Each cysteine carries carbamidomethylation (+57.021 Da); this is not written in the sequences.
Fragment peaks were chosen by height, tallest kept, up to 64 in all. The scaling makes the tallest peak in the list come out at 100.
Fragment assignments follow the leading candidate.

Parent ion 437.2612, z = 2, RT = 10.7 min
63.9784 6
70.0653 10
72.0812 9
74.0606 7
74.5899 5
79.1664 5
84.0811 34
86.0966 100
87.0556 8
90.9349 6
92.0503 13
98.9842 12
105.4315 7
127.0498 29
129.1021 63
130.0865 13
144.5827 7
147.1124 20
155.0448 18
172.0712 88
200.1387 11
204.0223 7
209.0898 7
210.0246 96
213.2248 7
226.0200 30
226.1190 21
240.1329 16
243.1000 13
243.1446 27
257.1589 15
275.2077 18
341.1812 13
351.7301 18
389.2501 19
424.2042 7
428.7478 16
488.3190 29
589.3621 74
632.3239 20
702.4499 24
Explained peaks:
y1+	147.11
y2+	275.21
y3+	389.25
y4+	488.32
y5+	589.36
y6+	702.45
y6++	351.73
b2+	172.07
y1-H2O+	129.10
y1-NH3+	130.09
b2-NH3+	155.04
a3+	257.16
prec-NH3++	428.75
NK internal	243.14
imm V	72.08
imm T	74.06
imm K-NH3	84.08
imm L/I	86.10
imm N	87.06
Peptide: GNITVNKK, secure
Modified residues: none
Monoisotopic mass: 872.5080 Da
Explained intensity: 63%
Cleavages seen: 6 of 7
Neutral mass: 872.508 Da

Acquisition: Digestion protease: trypsin. Acquired on Q Exactive with HCD.